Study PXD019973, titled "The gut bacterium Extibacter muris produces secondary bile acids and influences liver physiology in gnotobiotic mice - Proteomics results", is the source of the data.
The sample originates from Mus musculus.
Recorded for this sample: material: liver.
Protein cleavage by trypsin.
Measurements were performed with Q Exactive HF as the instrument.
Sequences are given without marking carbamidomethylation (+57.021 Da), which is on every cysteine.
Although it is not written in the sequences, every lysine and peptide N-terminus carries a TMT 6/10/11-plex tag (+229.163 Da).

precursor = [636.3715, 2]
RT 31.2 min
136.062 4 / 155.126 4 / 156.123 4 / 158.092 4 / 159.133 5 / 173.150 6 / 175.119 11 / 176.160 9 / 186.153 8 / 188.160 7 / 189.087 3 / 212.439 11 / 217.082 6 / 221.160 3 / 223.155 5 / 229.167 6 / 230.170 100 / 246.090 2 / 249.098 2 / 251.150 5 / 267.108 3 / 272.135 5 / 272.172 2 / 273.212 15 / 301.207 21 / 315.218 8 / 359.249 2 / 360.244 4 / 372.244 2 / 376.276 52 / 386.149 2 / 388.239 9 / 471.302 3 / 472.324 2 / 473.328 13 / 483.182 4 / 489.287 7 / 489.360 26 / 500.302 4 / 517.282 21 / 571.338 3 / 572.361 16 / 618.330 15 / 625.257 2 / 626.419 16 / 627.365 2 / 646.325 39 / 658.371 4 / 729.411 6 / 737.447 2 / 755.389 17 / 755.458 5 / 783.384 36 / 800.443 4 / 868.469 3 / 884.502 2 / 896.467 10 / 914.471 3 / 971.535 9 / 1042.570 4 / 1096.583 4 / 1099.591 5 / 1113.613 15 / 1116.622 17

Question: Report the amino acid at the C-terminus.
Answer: K, that is, lysine.

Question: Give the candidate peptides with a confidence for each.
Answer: {"ASEEHLK": "99%"}

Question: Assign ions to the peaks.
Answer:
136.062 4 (?) / 155.126 4 (?) / 156.123 4 (?) / 158.092 4 (?) / 159.133 5 (?) / 173.150 6 (?) / 175.119 11 (?) / 176.160 9 (?) / 186.153 8 (?) / 188.160 7 (?) / 189.087 3 (int. SE-CO) / 212.439 11 (?) / 217.082 6 (int. SE) / 221.160 3 (?) / 223.155 5 (int. HL-CO) / 229.167 6 (?) / 230.170 100 (intact tag) / 246.090 2 (?) / 249.098 2 (int. EH-H2O) / 251.150 5 (int. HL) / 267.108 3 (int. EH) / 272.135 5 (?) / 272.172 2 (?) / 273.212 15 (a1) / 301.207 21 (b1) / 315.218 8 (?) / 359.249 2 (y1-NH3) / 360.244 4 (a2) / 372.244 2 (?) / 376.276 52 (y1) / 386.149 2 (?) / 388.239 9 (b2) / 471.302 3 (?) / 472.324 2 (?) / 473.328 13 (?) / 483.182 4 (int. SEEH) / 489.287 7 (a3) / 489.360 26 (y2) / 500.302 4 (?) / 517.282 21 (b3) / 571.338 3 (?) / 572.361 16 (?) / 618.330 15 (a4) / 625.257 2 (?) / 626.419 16 (y3) / 627.365 2 (p-H2O²⁺) / 646.325 39 (b4) / 658.371 4 (?) / 729.411 6 (?) / 737.447 2 (y4-H2O) / 755.389 17 (a5) / 755.458 5 (y4) / 783.384 36 (b5) / 800.443 4 (?) / 868.469 3 (a6) / 884.502 2 (y5) / 896.467 10 (b6) / 914.471 3 (?) / 971.535 9 (y6) / 1042.570 4 (?) / 1096.583 4 (?) / 1099.591 5 (?) / 1113.613 15 (?) / 1116.622 17 (?)

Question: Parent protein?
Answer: Nucleoside diphosphate kinase B (Nme2, Q01768), residues 43 to 49 (other genes whose proteins hold it: 2).

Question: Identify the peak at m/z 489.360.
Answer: Peak m/z 489.360 -> y2: the last 2 residues (LK), charge 1+.

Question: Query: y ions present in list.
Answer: y1, y2, y3, y4, y5 and y6.